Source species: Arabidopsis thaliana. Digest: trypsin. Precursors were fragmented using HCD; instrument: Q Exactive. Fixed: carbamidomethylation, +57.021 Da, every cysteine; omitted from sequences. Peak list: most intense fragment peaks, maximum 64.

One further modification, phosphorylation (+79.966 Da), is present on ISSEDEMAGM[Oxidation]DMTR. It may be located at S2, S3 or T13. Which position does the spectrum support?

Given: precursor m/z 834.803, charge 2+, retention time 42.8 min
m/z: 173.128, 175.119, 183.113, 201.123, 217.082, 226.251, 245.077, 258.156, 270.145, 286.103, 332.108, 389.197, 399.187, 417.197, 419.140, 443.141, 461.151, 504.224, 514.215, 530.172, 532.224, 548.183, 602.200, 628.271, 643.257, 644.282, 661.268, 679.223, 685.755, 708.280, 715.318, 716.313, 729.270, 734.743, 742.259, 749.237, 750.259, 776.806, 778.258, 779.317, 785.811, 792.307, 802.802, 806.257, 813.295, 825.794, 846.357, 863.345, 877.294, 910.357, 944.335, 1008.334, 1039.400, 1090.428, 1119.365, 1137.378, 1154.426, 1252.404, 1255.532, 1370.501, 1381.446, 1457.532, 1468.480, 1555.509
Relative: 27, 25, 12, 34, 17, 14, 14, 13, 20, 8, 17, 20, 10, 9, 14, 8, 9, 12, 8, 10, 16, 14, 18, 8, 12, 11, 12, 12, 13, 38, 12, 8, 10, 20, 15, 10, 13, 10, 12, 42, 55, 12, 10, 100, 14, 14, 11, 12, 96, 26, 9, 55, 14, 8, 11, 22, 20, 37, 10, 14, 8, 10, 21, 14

The site turns out to be T13: ISSEDEMAGM[Oxidation]DMT[Phospho]R. Putting the modification on T13 matches y(6) at 806.257, y(7) at 877.294 and y(8) at 1008.334; putting it on S3 does not. Modification at T13 explains y(6) at 806.257, y(7) at 877.294 and y(8) at 1008.334; modification at S2 does not.

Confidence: high
Assignments: a(2) 173.13, y(1) 175.12, b(2)-H2O 183.11, b(2) 201.12, internal-SE 217.08, internal-ED 245.08, y(2)-H3PO4 258.16, b(3)-H2O 270.15, internal-SED 332.11, y(3)-H3PO4 389.20, b(4)-H2O 399.19, b(4) 417.20, internal-SSED 419.14, internal-SEDE 461.15, y(4)-H3PO4 504.22, b(5)-H2O 514.22, b(5) 532.22, y(4) 602.20, b(6)-H2O 643.26, b(6) 661.27, y(12)-H3PO4 2+ 685.76, y(6)-H3PO4 708.28, y(13)-H3PO4 2+ 729.27, y(12) 2+ 734.74, y(6)-CH4SO 742.26, y(5) 749.24, y(13) 2+ 778.26, y(7)-H3PO4 779.32, precursor-H3PO4 2+ 785.81, b(7) 792.31, precursor-CH4SO 2+ 802.80, y(6) 806.26, y(7)-CH4SO 813.30, precursor-H2O 2+ 825.79, b(8) 863.35, y(7) 877.29, y(8)-H3PO4 910.36, y(8)-CH4SO 944.34, y(8) 1008.33, y(9)-H3PO4 1039.40, y(9)-H2O 1119.37, y(9) 1137.38, y(10)-H3PO4 1154.43, y(10) 1252.40, y(12)-H3PO4 1370.50, y(11) 1381.45, y(13)-H3PO4 1457.53, y(12) 1468.48, y(13) 1555.51